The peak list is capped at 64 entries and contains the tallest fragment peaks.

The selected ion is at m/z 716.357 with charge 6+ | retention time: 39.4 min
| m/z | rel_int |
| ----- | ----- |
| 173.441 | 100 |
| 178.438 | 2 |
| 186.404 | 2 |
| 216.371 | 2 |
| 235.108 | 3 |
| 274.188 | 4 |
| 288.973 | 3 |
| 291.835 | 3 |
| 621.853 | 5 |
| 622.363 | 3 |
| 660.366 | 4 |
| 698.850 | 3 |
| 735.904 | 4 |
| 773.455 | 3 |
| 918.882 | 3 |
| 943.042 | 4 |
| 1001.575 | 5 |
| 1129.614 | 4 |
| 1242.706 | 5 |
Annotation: y2 (274.188), y5 (660.366), y6 (773.455), y8 (1001.575), y9 (1129.614), y10 (1242.706), y10^2+ (621.853), y12^2+ (735.904), b12-H2O^2+ (698.850)
Candidates, best first:
  VKEETLAHFEETLEDFEDFVGDIEEVLQDIIKEEVR (60%)
  another sequence or form (40%)

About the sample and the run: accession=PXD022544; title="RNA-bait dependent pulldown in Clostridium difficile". The sample material stems from Clostridioides difficile 630. Bait RNAs coupled to adaptor-biotin streptavidin Dynabeads M-270; lysate applied, washed, eluted with LDS sample buffer; LC-MS/MS on Orbitrap Fusion. Enzymatic digestion was performed using trypsin. Instrument: Orbitrap Fusion; fragmentation: HCD.